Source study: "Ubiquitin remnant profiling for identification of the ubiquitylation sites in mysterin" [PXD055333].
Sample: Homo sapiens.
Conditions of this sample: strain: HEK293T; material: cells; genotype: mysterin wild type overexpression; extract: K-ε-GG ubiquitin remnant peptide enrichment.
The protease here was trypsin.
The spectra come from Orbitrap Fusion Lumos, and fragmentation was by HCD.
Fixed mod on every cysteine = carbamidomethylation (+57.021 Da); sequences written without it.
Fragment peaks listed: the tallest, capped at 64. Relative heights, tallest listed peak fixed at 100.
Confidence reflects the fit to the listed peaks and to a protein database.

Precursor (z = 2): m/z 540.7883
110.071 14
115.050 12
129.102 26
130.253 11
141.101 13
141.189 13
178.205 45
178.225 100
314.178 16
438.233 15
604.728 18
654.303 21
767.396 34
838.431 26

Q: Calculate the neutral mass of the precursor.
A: 1079.562 Da, i.e. (m/z − 1.00728) × 2.

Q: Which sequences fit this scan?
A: K[GG]ALSEFGSK
Probability correct: 99%
Runners-up: none found

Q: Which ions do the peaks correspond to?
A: 129.102 y(1)-H2O, 314.178 b(2), 438.233 y(4), 654.303 y(6), 767.396 y(7), 838.431 y(8)